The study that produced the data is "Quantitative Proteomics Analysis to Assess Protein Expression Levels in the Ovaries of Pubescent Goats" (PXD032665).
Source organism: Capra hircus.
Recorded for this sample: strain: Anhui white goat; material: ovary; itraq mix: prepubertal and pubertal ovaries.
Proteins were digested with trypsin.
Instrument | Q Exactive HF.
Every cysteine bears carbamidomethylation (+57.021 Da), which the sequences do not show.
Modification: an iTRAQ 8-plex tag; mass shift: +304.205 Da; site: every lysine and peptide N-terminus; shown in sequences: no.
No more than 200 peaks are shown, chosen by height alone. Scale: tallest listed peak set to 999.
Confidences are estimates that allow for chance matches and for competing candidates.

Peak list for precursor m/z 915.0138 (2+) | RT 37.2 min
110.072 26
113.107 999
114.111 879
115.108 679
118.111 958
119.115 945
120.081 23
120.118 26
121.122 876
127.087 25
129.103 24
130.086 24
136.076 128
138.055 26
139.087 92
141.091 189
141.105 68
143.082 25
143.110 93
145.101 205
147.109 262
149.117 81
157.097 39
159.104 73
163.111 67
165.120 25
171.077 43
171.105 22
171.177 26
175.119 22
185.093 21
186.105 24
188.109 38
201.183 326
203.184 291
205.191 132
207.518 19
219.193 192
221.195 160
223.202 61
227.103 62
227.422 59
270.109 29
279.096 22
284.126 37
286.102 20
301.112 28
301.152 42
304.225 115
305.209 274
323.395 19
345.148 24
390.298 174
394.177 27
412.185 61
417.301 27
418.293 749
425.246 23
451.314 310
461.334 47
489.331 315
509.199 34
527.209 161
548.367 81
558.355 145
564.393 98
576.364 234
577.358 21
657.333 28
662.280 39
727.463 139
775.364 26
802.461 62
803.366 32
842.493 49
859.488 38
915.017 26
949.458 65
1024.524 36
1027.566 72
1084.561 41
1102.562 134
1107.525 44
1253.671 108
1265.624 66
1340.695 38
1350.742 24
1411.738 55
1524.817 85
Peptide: IASPEGQDYLK
P(correct): 99%
Formula: C68[13C]14H133N19[15N]2O25
Monoisotopic mass: 1828.0192 Da
Error: -3.4 ppm
Cleavages seen: 9 of 10
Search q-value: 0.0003
Species: Capra hircus
Neutral mass: 1828.013 Da
Order taken from the database: P4-E5
Labelled peaks:
| m/z | ion |
|---|---|
| 113.107 | reporter |
| 114.111 | reporter |
| 115.108 | reporter |
| 118.111 | reporter |
| 119.115 | reporter |
| 120.118 | reporter |
| 121.122 | reporter |
| 136.076 | immonium Y |
| 157.097 | internal SP-CO |
| 185.093 | internal SP |
| 227.103 | internal PE |
| 279.096 | internal DY |
| 301.112 | internal GQD |
| 390.298 | a1 |
| 418.293 | b1 |
| 451.314 | y1 |
| 461.334 | a2 |
| 489.331 | b2 |
| 527.209 | internal PEGQD |
| 548.367 | a3 |
| 558.355 | b3-H2O |
| 564.393 | y2 |
| 576.364 | b3 |
| 727.463 | y3 |
| 802.461 | b5 |
| 842.493 | y4 |
| 859.488 | b6 |
| 915.017 | parent^2 |
| 1027.566 | y6 |
| 1084.561 | b8-H2O |
| 1102.562 | b8 |
| 1253.671 | y8 |
| 1265.624 | b9 |
| 1340.695 | y9 |
| 1411.738 | y10 |